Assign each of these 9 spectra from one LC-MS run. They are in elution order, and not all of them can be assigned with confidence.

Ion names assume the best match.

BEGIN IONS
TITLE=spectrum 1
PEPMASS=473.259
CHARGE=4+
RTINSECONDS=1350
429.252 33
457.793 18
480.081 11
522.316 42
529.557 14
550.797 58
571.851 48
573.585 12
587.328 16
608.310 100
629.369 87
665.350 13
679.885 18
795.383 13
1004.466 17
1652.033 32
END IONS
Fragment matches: 457.79 is y7(2+); 522.32 is y8(2+) +E; 571.85 is y9(2+) +V; 629.37 is y10(2+) +D; 679.89 is y11(2+) +T
First choice: FQGQATDVEIARK[Carbamidomethyl]EIK
Est. probability: 25%
Other possibilities: FQGQATDVEIARKE[Carbamidomethyl]IK (10%); anything else (65%)
The peaks do not settle the modification site.
Precursor neutral mass: 1889.007 Da

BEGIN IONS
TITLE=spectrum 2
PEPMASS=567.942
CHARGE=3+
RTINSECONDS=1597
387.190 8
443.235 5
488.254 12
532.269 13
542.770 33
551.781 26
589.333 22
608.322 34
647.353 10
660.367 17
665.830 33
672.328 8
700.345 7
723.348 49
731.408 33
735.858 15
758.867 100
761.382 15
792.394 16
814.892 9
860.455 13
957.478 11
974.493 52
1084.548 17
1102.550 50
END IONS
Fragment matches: 532.27 is y4; 660.37 is y5 +K; 731.41 is y6 +A; 860.46 is y7 +E; 974.49 is y8 +N; 1102.55 is y9 +Q; 551.78 is y9(2+); 608.32 is y10(2+) +I; 665.83 is y11(2+) +D; 723.35 is y12(2+) +D; 758.87 is y13(2+) +A; 957.48 is y8-17; 1084.55 is y9-18; 542.77 is y9-18(2+)
First choice: GQADDIQNEAKELS[Formyl]R
Est. probability: 85%
Other possibilities: anything else (15%)
Modified residues: formylation on S14
Molecular formula: C68H112N22O29
Monoisotopic mass: 1700.7966 Da
Matched intensity: 79%
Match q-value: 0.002
Precursor neutral mass: 1700.804 Da

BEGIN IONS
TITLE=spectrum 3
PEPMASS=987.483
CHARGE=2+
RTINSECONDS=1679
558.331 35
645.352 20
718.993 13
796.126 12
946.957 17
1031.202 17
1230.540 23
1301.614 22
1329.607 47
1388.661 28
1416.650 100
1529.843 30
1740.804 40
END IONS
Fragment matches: 558.33 is y6; 645.35 is y7 +S; 1230.54 is b12; 1329.61 is b13 +V; 1416.65 is b14 +S; 1740.80 is b18; 1301.61 is a13
First choice: [Formyl]-SGPDSDGRVSPFVSPGVASK
Est. probability: 20%
Other possibilities: S[Formyl]GPDSDGRVSPFVSPGVASK (5%); SGPDS[Formyl]DGRVSPFVSPGVASK (5%); SGPDSDGRVS[Formyl]PFVSPGVASK (5%); anything else (65%)
The peaks do not settle the modification site.
Precursor neutral mass: 1972.951 Da

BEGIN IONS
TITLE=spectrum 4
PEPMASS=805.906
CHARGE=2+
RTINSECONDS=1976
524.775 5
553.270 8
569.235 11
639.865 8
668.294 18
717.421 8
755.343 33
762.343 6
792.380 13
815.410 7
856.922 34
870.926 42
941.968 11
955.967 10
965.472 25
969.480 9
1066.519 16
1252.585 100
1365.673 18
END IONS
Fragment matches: 569.24 is b5; 668.29 is b6 +V; 755.34 is b7 +S; 965.47 is b9 +PI; 1066.52 is b10 +T; 1252.59 is b12 +GE; 1365.67 is b13 +I; 553.27 is b11-18(2+)
First choice: [Formyl]-STSQHVSPITGEILN
Est. probability: 25%
Other possibilities: STS[Formyl]QHVSPITGEILN (25%); S[Formyl]TSQHVSPITGEILN (20%); ST[Formyl]SQHVSPITGEILN (15%); anything else (15%)
The peaks do not settle the modification site.
Protein's organism: Arabidopsis thaliana
Precursor neutral mass: 1609.797 Da

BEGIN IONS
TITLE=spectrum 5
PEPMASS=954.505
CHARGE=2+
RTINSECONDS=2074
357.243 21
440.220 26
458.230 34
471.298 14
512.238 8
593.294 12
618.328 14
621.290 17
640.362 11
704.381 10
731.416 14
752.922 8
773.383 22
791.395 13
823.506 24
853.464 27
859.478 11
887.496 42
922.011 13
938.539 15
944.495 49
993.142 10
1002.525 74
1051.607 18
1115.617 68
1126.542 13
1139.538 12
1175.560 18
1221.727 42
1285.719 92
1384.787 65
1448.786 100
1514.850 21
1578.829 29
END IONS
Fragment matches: 471.30 is y4; 618.33 is y5 +M[Oxidation]; 731.42 is y6 +I; 887.50 is y8 +GV; 1002.53 is y9 +D; 1115.62 is y10 +I; 1285.72 is y12 +GL; 1448.79 is y13 +Y; 853.46 is y15(2+) +KE; 458.23 is b4; 621.29 is b5 +Y; 791.40 is b7 +GL; 823.51 is y8-64; 938.54 is y9-64; 1221.73 is y12-64; 1384.79 is y13-64; 440.22 is b4-18; 773.38 is b7-18; 593.29 is a5; 944.50 is parent-18(2+)
First choice: EAKEYGLIDGVIM[Oxidation]NPLK with an M+2 precursor
Est. probability: 90%
Modified residues: oxidation on M13
Molecular formula: C85H140N20O27S
Monoisotopic mass: 1904.9918 Da
Matched intensity: 79%
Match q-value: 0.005
Precursor neutral mass: 1906.995 Da (M+2 peak)

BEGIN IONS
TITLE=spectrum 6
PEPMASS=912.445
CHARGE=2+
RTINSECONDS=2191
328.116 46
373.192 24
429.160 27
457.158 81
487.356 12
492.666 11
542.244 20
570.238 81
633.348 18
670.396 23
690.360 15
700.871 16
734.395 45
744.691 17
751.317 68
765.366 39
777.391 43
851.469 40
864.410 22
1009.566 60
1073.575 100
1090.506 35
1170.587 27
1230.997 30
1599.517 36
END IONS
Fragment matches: 751.32 is y6; 864.41 is y7 +I; 1090.51 is y9 +PE; 373.19 is b3 +PM[Oxidation]K; 633.35 is b5 +FL; 734.40 is b6 +T; 1073.58 is b9 +PEI; 765.37 is b13(2+); 670.40 is b6-64; 328.12 is int PDD; 457.16 is int PDDE
First choice: PM[Oxidation]KFLTPEIPDDEIY
Est. probability: 90%
Modified residues: oxidation on M2
Molecular formula: C84H126N16O27S
Monoisotopic mass: 1822.8699 Da
Matched intensity: 53%
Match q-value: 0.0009
Precursor neutral mass: 1822.875 Da

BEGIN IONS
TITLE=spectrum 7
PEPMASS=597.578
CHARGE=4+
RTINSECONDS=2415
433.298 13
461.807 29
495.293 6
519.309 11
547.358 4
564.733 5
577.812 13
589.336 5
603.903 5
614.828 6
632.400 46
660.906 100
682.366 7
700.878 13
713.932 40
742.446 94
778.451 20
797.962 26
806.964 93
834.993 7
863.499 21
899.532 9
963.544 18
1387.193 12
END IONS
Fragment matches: 461.81 is y7(2+); 519.31 is y8(2+) +D; 632.40 is y10(2+) +LI; 660.91 is y11(2+) +G; 742.45 is y12(2+) +Y; 495.29 is y12(3+); 806.96 is y13(2+) +E; 863.50 is y14(2+) +I; 963.54 is y16(2+) +EA; 797.96 is y13-18(2+)
First choice: FNAEEAIEYGLIDK[Carbamidomethyl]IVRPPR
Est. probability: 30%
Other possibilities: FNAEEAIEYGLID[Carbamidomethyl]KIVRPPR (5%); anything else (65%)
The peaks do not settle the modification site.
Precursor neutral mass: 2386.283 Da

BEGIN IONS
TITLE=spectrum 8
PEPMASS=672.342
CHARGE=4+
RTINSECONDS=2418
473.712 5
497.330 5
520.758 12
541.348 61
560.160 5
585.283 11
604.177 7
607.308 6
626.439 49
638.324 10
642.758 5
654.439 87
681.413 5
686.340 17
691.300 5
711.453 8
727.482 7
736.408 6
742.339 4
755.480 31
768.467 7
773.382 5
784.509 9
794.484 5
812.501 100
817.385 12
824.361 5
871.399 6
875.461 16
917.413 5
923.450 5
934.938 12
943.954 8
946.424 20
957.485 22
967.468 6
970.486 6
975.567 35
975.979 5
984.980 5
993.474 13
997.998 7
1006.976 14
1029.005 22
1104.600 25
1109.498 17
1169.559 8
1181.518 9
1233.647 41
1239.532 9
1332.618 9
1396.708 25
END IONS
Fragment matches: no ion series assigned
First choice: unknown
Precursor neutral mass: 2685.339 Da

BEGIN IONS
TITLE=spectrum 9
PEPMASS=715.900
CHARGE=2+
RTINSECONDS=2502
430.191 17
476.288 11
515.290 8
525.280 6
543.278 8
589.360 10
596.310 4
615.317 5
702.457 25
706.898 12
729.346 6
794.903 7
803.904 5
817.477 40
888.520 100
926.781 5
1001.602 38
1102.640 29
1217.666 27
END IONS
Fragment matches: 476.29 is y4; 589.36 is y5 +I; 702.46 is y6 +I; 817.48 is y7 +D; 888.52 is y8 +A; 1001.60 is y9 +I; 1102.64 is y10 +T; 1217.67 is y11 +D; 430.19 is b4; 543.28 is b5 +I; 729.35 is b7 +AD; 596.31 is b6-18; 706.90 is parent-18(2+)
First choice: [Formyl]-GKDTIADIITSIR
Est. probability: 75%
Other possibilities: GK[Formyl]DTIADIITSIR (10%)
The peaks do not settle the modification site.
Protein's organism: Arabidopsis thaliana
Precursor neutral mass: 1429.785 Da

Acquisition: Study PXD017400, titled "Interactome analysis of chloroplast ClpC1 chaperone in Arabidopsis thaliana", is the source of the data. The analysed material came from Arabidopsis thaliana. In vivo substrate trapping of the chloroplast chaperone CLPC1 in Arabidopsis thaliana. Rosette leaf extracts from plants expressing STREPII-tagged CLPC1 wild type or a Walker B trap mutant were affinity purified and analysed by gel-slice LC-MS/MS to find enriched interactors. The sample: material: rosette leaf, StrepTactin affinity eluate. Proteolysis: trypsin. The instrument used was Q Exactive.